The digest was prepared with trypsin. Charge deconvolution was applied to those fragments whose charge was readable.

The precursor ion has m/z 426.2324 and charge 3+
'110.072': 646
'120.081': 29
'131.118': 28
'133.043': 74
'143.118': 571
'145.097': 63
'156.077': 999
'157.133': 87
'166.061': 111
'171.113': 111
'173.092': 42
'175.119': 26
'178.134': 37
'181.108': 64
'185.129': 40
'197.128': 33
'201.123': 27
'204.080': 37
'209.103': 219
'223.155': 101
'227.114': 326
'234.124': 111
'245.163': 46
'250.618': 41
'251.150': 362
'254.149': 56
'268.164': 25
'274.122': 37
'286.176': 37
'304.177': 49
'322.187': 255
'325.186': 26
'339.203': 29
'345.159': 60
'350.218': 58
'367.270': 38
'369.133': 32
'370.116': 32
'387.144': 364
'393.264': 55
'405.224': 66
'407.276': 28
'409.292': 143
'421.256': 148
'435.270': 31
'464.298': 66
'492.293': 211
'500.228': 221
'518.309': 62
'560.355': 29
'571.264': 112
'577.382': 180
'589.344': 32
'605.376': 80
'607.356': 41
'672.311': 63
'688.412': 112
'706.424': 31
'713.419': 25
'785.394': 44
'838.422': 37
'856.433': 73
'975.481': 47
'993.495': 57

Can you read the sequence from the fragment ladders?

Neutral mass 1275.675 Da (precursor m/z 426.2324, 3+).

Starting from water plus a proton (19.018), the y series reads from the C-terminus:
y1 156.077: +137.059 = H
y2 227.114: +71.037 = A
y3 387.144: +160.030 = C(+57.02)
y4 500.228: +113.084 = L/I
y5 571.264: +71.036 = A
y6 672.311: +101.047 = T
y7 785.394: +113.083 = L/I
y8 856.433: +71.039 = A
y9 993.495: +137.062 = H
Delta mass, final y ion to intact peptide (MH+): 283.19 = residues not identified by this step

The b ions, taken from the N-terminus, build up from a proton (1.007):
b2 171.113: +170.106 = tentatively A + V, or G + L/I, order unknown
b4 421.256: +250.143 = tentatively H + L/I, order unknown
b5 492.293: +71.037 = A
b6 605.376: +113.083 = L/I
b7 706.424: +101.048 = T

Across the two ladders, b 171.113 to the complement of y 993.495: 113.08 = L/I

What the steps support is [gap 170.106]LHALTALC[Carbamidomethyl]AH; they leave the rest open. Mass does not tell L from I, so L stands for either.

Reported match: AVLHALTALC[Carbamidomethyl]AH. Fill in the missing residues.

AV accounts for the 170.106 gap (calc. 170.106).
Total: 1275.676 Da calculated, 1275.675 Da from the precursor.

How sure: 99%
Labelled peaks: 110.072 immonium H, 133.043 immonium C(cam), 143.118 a2+, 145.097 int TA-CO, 156.077 y1+, 157.133 int AL-CO, 171.113 b2+, 173.092 int TA, 185.129 int AL, 209.103 y2-H2O+, 223.155 int LH-CO, 227.114 y2+, 250.618 y4++, 251.150 int LH, 268.164 int ALT-H2O, 274.122 int LC[Carbamidomethyl], 286.176 int ALT, 322.187 int LHA, 345.159 int ALC[Carbamidomethyl], 350.218 int VLH, 369.133 y3-H2O+, 387.144 y3+, 393.264 a4+, 421.256 b4+, 435.270 int LHAL, 464.298 a5+, 492.293 b5+, 500.228 y4+, 571.264 y5+, 577.382 a6+, 605.376 b6+, 672.311 y6+, 688.412 b7-H2O+, 706.424 b7+, 785.394 y7+, 838.422 y8-H2O+, 856.433 y8+, 975.481 y9-H2O+, 993.495 y9+